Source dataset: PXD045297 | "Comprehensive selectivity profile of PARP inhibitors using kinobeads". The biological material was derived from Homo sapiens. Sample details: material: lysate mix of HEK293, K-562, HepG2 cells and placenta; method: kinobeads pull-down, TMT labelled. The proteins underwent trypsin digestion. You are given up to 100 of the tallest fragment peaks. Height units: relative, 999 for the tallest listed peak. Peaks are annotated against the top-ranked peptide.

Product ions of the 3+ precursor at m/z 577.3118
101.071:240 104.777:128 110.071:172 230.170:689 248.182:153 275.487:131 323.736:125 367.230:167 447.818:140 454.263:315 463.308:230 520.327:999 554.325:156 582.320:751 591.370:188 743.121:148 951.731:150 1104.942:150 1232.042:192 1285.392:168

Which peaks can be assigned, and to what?
- y2 +SK(+229.16), 463.308
- y3 +G, 520.327
- y4 +A, 591.370
- b1 +(+229.16)-H, 367.230
- b2 +S, 454.263
- b3 +Q, 582.320
- a3, 554.325
- imm Q, 101.071
- imm H, 110.071
- intact tag, 230.170

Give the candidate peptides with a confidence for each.
  (+229.16)-HSQVGQGESAGSK(+229.16) (prob. 99%)

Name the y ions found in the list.
y2, y3 and y4.

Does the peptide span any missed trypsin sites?
No missed sites.

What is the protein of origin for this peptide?
Filaggrin (FLG, P20930), residues 1573 to 1585.